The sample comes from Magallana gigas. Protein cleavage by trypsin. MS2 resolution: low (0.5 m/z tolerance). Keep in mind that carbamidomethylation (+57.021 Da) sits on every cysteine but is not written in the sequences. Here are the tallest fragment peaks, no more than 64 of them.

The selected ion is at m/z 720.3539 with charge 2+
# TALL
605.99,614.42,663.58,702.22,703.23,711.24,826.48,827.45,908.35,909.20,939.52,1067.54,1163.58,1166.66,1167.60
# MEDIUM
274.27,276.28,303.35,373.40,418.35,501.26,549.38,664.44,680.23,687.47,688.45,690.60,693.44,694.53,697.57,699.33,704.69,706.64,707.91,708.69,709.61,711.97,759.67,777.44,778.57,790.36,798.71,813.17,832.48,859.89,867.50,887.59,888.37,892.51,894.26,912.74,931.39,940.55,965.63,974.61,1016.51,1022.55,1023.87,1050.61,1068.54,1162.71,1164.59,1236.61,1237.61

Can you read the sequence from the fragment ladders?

For the precursor at m/z 720.3539 in charge state 2+, the neutral mass is 1438.693 Da.

y ladder (C-terminus first), start = water + proton (19.018):
y ion 303.35: +284.33 = tentatively F + H, or H + M(+15.99), or K/Q + R, order unknown
y ion 418.35: +115.00 = D
y ion 549.38: +131.03 = M
y ion 826.48: +277.10 = tentatively N + Y, order unknown
y ion 939.52: +113.04 = L/I
y ion 1067.54: +128.02 = K/Q
y ion 1166.66: +99.12 = V
Whole peptide (MH+) minus the last y ion: 273.04 = tentatively C(+57.02) + L/I, or S + W, order unknown

b fragments, read from the N-terminus, starting with one proton (1.007):
b2 274.27: +273.26 = tentatively C(+57.02) + L/I, or S + W, order unknown
b4 501.26: +226.99 = tentatively A + R, or K/Q + V, or L/I + N, order unknown
b5 614.42: +113.16 = L/I
b6 777.44: +163.02 = Y
b8 1022.55: +245.11 = tentatively M + N, order unknown
b10 1236.61: +214.06 = tentatively D + V, or L/I + T, order unknown
Remainder from the last b ion to MH+ minus water: 185.08 = tentatively A + N, or G + K/Q, order unknown

From b 777.44, y 549.38 and the neutral mass: 113.89 = N
From b 1236.61, y 303.35 and the neutral mass: 99.25 = V

Combined: {273.26}V(K/Q)LYNMDV{185.08}. These steps give only the mass of each gap. L is written for L/I.

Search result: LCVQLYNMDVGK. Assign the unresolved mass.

273.26 = LC(cam) (calculated 273.115)
185.08 = GK (calculated 185.116)
Calculated mass 1438.695 Da; observed 1438.693 Da.

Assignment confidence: 0.99
Assignments: 274.27 b_2, 303.35 y_3, 418.35 y_4, 501.26 b_4, 549.38 y_5, 614.42 b_5, 663.58 y_6 or y_11++, 711.24 p-H2O++, 777.44 b_6, 778.57 b_6 iso1, 826.48 y_7, 827.45 y_7 iso1, 939.52 y_8, 940.55 y_8 iso1, 1022.55 b_8, 1067.54 y_9, 1068.54 y_9 iso1, 1166.66 y_10, 1167.60 y_10 iso1, 1236.61 b_10, 1237.61 b_10 iso1